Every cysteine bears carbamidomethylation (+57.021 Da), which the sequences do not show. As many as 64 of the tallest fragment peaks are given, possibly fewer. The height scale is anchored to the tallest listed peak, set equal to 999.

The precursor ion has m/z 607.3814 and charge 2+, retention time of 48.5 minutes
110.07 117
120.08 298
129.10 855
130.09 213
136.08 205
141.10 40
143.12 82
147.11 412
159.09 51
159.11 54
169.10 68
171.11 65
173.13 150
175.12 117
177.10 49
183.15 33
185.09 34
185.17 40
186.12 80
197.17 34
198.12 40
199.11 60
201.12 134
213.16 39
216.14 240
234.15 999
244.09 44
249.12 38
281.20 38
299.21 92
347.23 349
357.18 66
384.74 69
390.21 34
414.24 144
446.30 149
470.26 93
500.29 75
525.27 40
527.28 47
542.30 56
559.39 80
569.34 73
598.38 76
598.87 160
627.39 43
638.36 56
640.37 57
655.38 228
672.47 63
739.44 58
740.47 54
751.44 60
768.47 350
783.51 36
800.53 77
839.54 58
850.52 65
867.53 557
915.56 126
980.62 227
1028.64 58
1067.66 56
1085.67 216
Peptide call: EKQRLLVLSK (confidence 80%) / KEQRLLVLSK (confidence 10%)
The peaks leave doubt about the order of one residue pair.
What each peak is, assuming the first: y2 = 234.15 | y1-H2O = 129.10 | b7 = 867.53 | y1 = 147.11 | b6 = 768.47 | y3 = 347.23 | y2-H2O = 216.14 | b5 = 655.38 | b8 = 980.62 | y1-NH3 = 130.09 | precursor-NH3 2+ = 598.87 | int. LS-CO = 173.13 | y4 = 446.30 | int. LS = 201.12 | y5 = 559.39 | precursor-H2O 2+ = 598.38 | b6 2+ = 384.74 | b7-NH3 = 850.52 | y6 = 672.47 | b6-NH3 = 751.44 | a7 = 839.54 | b9 = 1067.66 | b4 = 542.30 | b5-NH3 = 638.36 | b4-NH3 = 525.27 | int. LV-CO = 185.17 | int. LV = 213.16

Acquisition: This sample is of Homo sapiens origin. Digestion protease: trypsin. The measurements used Q Exactive as the mass spectrometer and HCD for fragmentation.